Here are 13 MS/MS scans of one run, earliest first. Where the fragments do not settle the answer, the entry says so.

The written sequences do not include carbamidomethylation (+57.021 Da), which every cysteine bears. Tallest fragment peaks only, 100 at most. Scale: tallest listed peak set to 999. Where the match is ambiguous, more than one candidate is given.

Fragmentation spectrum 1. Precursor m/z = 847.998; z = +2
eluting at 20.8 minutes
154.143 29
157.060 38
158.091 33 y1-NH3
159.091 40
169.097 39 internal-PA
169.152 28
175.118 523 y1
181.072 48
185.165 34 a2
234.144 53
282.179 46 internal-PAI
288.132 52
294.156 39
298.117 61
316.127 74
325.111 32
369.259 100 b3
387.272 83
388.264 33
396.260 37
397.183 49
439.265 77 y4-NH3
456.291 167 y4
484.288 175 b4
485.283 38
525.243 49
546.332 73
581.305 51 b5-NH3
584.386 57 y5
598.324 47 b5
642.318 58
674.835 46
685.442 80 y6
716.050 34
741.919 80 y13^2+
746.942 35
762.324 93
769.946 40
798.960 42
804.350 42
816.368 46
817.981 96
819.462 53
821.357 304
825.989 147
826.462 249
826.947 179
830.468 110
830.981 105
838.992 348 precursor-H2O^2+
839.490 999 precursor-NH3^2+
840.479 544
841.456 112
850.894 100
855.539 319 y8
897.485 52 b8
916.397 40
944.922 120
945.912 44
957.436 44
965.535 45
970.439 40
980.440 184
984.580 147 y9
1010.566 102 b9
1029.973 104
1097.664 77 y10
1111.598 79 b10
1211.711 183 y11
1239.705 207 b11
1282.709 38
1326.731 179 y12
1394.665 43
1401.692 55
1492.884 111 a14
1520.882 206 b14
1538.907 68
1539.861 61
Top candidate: VLRDNIQ[Deamidated]GITKPAIR (prob. 99%)
Mods: deamidation on Q7

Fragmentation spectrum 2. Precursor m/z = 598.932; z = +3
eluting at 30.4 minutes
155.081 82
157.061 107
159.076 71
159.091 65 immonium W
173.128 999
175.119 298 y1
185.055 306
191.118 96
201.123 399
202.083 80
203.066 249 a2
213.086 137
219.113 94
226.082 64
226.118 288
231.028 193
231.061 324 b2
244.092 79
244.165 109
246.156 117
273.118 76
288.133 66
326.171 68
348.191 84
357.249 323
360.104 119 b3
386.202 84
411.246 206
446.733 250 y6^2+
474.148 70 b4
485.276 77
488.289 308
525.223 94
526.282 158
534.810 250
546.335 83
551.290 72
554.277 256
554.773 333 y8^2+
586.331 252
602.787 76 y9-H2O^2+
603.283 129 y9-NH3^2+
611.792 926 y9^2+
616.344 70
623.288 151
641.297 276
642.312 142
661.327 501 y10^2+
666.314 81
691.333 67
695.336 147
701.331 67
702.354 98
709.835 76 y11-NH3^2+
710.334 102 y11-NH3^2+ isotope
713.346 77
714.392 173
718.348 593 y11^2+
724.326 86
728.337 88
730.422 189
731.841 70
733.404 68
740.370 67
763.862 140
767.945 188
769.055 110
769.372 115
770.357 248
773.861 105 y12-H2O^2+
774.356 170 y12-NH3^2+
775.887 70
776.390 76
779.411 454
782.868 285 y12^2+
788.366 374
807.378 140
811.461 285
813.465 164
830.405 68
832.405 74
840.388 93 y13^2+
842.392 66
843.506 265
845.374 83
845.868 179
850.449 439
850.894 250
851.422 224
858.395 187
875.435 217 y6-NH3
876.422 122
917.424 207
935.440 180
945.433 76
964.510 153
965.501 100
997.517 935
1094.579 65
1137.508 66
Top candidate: DDENVNSQ[Deamidated]PFMRWR (prob. 60%) / DDENVN[Deamidated]SQPFMRWR (prob. 35%)
Positional isomers that this scan does not fully resolve.

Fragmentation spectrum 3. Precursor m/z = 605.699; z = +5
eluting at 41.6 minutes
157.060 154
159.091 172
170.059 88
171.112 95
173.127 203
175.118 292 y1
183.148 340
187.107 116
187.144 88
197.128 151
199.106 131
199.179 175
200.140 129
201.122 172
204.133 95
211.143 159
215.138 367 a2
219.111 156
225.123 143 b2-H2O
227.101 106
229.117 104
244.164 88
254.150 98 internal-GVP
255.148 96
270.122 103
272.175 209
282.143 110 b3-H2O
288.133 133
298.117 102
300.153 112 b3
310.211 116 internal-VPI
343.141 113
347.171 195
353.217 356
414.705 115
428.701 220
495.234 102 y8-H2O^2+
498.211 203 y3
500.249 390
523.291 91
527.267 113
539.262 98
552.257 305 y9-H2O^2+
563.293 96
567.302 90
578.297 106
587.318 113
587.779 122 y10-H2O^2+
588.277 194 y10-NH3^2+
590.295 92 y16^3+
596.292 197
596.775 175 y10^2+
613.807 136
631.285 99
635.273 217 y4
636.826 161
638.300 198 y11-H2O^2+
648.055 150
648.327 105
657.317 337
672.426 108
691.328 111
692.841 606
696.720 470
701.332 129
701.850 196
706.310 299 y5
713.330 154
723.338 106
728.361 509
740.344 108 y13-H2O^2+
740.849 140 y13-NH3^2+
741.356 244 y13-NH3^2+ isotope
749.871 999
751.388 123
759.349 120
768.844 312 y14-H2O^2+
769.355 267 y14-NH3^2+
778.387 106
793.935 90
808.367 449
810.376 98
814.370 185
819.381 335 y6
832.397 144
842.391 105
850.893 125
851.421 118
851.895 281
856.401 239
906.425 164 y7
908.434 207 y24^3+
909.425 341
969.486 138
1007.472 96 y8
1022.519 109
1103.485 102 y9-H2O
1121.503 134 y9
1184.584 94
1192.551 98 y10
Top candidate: ELGVPIVMHDYLTGGFTANTSLAHYCR selected as M+2 (prob. 90%)
Mods: only the fixed ones

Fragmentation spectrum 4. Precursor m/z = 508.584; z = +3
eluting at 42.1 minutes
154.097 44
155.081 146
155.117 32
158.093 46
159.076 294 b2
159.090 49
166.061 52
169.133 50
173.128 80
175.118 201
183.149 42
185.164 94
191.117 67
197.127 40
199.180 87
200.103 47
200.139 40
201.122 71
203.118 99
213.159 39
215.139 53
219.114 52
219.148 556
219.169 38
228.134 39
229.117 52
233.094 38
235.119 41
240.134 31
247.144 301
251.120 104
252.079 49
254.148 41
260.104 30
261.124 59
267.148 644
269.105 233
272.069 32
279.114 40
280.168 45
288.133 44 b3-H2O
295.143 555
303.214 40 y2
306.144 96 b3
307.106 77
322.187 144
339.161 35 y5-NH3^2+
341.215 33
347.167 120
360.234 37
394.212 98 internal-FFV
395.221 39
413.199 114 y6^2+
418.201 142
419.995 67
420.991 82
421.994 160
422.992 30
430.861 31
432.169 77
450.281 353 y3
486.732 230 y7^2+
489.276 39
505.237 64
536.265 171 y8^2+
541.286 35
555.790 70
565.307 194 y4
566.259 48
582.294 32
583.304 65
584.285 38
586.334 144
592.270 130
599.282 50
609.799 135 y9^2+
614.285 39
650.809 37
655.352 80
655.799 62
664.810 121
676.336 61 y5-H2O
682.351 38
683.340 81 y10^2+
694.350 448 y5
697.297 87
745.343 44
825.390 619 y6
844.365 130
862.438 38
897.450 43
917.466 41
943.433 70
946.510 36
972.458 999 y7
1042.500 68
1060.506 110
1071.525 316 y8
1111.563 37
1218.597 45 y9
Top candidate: SAFFVFMEDFRK (prob. 99%)
Mods: none
Specificity: one end was not made by the enzyme

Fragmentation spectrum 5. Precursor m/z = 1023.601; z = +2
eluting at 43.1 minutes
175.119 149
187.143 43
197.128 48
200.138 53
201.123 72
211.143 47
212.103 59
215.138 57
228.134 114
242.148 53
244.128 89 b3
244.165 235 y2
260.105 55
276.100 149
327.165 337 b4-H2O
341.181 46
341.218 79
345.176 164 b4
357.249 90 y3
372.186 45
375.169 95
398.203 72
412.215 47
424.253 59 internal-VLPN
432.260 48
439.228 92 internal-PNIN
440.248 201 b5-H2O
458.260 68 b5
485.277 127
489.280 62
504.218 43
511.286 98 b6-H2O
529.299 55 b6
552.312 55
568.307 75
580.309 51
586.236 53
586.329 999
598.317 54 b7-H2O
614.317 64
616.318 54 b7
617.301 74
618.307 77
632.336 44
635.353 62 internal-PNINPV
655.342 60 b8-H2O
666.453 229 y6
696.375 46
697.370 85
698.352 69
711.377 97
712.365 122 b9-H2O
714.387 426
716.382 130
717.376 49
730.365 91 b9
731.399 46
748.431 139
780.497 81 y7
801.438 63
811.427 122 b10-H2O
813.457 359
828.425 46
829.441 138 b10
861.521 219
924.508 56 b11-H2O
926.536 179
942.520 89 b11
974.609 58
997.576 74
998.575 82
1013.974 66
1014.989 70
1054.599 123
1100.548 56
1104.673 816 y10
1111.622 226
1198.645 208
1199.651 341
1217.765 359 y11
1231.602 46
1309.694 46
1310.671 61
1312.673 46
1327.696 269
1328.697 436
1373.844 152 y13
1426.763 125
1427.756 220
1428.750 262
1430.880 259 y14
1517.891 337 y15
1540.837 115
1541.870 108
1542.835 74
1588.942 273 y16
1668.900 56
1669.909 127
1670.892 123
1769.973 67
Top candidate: SGVTIASGGVLPNINPVLLPK (prob. 99%)
Mods: none
Specificity: one end was not made by the enzyme

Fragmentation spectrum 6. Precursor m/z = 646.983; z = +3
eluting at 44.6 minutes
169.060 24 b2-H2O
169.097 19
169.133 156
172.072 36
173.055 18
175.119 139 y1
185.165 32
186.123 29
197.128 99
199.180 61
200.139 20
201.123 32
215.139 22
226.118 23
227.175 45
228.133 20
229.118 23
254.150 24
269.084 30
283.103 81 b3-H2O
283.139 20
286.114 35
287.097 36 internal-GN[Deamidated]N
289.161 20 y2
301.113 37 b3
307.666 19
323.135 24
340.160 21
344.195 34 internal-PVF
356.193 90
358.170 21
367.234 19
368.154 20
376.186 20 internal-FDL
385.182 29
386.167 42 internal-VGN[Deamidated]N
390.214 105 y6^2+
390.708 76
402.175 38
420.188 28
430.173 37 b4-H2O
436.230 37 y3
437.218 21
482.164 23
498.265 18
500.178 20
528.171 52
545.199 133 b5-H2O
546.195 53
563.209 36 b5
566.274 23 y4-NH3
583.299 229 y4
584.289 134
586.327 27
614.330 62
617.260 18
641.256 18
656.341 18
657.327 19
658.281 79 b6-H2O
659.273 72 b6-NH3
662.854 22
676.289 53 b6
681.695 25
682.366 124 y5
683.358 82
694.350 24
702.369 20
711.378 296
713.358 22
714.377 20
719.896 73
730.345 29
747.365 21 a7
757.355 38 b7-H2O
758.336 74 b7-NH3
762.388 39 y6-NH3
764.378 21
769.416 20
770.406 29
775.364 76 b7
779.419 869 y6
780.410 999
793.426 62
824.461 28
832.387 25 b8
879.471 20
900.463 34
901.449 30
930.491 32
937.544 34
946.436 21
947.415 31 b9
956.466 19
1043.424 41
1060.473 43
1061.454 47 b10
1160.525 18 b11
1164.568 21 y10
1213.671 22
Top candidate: EGNFDLVGN[Deamidated]NVPVFFNR (prob. 60%) / EGNFDLVGNN[Deamidated]VPVFFNR (prob. 35%)
Positional isomers that this scan does not fully resolve.

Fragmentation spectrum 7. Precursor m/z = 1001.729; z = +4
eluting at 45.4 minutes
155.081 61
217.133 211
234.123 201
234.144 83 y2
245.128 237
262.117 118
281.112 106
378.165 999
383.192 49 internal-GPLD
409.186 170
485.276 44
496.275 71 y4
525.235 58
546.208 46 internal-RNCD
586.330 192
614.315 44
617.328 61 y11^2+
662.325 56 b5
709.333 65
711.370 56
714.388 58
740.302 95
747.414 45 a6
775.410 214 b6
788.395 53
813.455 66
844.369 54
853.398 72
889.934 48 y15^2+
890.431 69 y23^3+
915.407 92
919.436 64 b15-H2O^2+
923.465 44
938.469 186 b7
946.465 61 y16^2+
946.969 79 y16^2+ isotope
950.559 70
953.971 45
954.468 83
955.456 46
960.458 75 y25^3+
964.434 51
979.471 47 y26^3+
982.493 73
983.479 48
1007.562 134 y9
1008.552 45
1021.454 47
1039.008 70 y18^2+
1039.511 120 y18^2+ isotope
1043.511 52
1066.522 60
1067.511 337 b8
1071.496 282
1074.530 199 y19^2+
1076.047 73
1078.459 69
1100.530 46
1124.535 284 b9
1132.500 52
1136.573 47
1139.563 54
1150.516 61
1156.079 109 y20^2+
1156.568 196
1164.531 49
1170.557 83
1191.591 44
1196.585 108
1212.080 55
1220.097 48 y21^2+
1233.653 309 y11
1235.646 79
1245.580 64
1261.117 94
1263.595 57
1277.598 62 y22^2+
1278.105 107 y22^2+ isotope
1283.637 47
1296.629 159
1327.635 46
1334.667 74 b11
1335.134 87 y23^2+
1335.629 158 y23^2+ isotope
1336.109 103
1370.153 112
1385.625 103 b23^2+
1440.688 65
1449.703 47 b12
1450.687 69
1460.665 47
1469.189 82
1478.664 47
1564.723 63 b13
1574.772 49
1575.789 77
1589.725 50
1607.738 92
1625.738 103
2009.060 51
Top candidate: YRVENLYEGPLDDQYANAIRNCDPEGPLMLYVSK selected as M+1 (prob. 70%) / YRVENLYEGPLDDQ[Deamidated]YANAIRNCDPEGPLMLYVSK (prob. 15%)
The extra dalton could be deamidation or an isotope peak.

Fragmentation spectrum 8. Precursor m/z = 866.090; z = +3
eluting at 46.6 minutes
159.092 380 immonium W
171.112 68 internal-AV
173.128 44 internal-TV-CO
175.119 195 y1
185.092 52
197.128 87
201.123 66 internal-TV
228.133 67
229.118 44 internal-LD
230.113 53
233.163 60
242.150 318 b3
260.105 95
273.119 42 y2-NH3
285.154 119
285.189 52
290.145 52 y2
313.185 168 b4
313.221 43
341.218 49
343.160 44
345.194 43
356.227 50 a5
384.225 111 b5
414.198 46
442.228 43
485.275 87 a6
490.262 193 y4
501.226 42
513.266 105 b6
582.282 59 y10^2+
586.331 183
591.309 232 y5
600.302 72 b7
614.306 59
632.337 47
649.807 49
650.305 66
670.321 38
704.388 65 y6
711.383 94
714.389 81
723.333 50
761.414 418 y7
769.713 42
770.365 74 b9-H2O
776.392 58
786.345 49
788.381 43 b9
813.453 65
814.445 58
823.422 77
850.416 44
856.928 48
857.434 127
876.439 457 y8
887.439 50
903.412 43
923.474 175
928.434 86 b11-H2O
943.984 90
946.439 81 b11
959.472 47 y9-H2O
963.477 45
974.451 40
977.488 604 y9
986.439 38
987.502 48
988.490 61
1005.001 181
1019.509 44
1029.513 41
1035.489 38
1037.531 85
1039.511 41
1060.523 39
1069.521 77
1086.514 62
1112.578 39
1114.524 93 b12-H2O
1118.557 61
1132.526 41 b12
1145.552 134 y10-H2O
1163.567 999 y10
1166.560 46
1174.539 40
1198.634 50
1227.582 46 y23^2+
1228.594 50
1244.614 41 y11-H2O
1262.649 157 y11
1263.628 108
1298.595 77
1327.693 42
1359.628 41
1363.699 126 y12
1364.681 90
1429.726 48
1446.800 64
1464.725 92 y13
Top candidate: AAVAAESSTGTWTTVWTDGLTSLDR (prob. 99%)
Mods: none
Specificity: one end was not made by the enzyme

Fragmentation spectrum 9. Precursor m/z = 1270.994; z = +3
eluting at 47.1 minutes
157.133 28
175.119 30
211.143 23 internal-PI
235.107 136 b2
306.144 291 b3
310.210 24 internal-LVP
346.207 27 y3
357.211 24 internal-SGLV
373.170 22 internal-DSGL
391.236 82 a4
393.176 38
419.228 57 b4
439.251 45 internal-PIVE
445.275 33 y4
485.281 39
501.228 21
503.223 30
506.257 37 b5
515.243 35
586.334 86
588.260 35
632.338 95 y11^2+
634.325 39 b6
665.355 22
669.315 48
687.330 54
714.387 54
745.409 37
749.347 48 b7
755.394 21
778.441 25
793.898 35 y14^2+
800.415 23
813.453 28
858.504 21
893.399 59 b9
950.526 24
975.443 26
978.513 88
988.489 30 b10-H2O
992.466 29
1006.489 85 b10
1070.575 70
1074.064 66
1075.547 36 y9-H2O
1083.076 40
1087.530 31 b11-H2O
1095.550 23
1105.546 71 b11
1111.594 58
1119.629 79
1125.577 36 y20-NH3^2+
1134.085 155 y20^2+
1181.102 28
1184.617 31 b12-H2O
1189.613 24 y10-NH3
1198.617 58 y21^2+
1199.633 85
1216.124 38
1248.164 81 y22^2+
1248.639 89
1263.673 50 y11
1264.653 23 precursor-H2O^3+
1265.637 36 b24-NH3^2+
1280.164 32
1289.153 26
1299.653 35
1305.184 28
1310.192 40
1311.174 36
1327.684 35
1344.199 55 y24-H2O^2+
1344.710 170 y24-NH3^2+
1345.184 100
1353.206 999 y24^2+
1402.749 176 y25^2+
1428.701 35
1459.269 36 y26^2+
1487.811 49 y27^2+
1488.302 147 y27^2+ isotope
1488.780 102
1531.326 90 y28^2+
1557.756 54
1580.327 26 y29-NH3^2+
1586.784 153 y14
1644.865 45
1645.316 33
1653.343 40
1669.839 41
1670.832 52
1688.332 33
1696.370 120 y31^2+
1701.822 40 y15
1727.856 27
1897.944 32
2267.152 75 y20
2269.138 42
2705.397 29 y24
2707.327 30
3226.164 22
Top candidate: YAAISQDSGLVPIVEPEILLDGEHGIDRTFEVAQK selected as M+1 (prob. 99%)
Mods: none

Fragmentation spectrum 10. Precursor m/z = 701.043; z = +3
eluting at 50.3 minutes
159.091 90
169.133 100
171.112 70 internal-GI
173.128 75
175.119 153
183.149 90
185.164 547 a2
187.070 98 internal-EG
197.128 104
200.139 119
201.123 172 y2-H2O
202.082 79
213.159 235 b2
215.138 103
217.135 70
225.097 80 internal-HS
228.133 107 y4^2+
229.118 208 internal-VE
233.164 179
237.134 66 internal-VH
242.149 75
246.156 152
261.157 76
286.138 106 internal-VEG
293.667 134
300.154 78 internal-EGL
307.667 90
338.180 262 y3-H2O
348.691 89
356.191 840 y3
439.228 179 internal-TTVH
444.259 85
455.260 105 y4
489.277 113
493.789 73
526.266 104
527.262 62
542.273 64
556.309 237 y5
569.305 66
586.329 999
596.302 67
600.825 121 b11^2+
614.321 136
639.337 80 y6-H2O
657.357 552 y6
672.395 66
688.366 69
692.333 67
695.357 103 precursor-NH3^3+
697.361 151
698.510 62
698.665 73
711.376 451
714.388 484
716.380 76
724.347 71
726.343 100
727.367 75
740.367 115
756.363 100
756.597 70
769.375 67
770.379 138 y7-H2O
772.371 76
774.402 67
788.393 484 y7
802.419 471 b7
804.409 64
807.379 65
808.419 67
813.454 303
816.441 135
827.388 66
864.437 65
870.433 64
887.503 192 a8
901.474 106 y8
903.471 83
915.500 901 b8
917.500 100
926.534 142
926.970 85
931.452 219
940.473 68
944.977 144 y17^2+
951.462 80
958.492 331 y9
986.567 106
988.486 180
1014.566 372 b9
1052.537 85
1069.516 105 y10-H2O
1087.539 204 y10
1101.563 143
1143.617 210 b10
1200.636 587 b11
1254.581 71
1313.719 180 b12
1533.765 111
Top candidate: VINDRFGIVEGLMTTVHSL (prob. 65%) / VINDRFGIVEGLMTTVHSI (prob. 30%)
The sequence fits with Ile and with Leu.

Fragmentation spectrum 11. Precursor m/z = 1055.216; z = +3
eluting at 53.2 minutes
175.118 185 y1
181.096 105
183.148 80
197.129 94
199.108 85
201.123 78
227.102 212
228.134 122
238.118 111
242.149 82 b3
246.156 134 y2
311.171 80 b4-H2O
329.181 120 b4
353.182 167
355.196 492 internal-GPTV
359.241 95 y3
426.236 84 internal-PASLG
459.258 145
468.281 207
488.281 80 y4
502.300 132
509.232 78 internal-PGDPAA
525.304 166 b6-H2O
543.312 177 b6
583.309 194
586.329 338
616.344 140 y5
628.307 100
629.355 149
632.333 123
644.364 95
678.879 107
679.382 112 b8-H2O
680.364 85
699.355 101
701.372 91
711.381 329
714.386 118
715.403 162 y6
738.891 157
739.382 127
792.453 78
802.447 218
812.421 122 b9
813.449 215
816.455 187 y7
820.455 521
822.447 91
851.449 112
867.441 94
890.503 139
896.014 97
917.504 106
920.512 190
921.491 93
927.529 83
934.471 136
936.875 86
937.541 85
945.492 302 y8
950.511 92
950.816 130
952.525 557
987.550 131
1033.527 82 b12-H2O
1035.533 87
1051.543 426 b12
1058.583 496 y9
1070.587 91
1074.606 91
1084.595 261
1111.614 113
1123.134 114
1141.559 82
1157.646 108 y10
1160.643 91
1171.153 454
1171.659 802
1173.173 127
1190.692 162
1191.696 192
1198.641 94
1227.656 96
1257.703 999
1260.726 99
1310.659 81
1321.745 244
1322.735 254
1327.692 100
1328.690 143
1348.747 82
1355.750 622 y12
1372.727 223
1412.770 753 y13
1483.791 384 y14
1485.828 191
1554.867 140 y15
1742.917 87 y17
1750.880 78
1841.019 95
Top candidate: IAGSITPGDPAAPASLGMAAGPTVLETVQELAR selected as M+2 (prob. 90%)
Mods: none

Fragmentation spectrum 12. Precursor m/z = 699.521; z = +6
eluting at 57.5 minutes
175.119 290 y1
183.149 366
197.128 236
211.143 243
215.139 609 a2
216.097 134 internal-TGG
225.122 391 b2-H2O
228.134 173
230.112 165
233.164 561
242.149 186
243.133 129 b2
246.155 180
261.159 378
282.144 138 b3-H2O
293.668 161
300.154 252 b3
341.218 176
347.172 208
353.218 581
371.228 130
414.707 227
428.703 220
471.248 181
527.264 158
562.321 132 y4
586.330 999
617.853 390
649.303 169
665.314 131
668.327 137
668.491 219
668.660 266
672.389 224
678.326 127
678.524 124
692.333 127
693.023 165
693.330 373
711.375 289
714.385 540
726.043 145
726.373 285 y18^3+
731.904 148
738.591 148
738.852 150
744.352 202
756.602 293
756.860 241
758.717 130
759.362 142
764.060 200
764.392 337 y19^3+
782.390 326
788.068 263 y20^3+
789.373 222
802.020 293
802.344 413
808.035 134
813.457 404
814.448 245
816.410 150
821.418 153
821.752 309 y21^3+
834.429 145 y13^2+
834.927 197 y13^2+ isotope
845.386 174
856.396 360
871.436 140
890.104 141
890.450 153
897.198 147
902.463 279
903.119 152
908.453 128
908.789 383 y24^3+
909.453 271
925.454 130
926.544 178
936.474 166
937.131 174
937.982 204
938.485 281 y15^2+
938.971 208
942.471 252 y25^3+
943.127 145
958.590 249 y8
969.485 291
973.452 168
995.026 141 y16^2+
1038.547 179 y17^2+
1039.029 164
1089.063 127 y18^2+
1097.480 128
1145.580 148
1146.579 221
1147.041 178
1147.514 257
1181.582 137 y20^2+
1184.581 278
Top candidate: ELGVPIVMHDYLTGGFTANTSLAHYCRDN[Deamidated]GLLLHIHR (prob. 75%)

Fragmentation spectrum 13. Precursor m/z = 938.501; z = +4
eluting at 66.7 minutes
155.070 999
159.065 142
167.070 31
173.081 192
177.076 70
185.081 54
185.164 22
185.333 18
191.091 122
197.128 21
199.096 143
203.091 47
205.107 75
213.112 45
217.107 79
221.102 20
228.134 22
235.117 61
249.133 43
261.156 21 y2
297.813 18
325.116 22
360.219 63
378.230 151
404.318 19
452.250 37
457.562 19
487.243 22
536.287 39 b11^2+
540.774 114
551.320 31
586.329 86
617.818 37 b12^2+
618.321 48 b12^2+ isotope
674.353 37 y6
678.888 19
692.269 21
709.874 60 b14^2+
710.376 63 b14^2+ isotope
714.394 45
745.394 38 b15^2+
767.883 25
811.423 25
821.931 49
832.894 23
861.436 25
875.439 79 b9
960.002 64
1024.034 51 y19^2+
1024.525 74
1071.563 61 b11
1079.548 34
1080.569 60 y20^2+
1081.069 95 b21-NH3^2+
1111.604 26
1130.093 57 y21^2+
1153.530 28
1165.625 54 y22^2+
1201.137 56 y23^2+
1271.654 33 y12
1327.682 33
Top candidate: YAERVGAGAPVYLAAVLEYLAAEVLELAGNAARDNK selected as M+3 (prob. 90%)
Mods: none

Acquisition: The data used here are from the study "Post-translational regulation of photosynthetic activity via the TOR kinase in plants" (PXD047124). Sample species: Nicotiana benthamiana. Experimental condition: material: leaf; treatment: vehicle (DMSO). Peptides were produced with trypsin as the protease. Data were collected with HCD fragmentation on Q Exactive.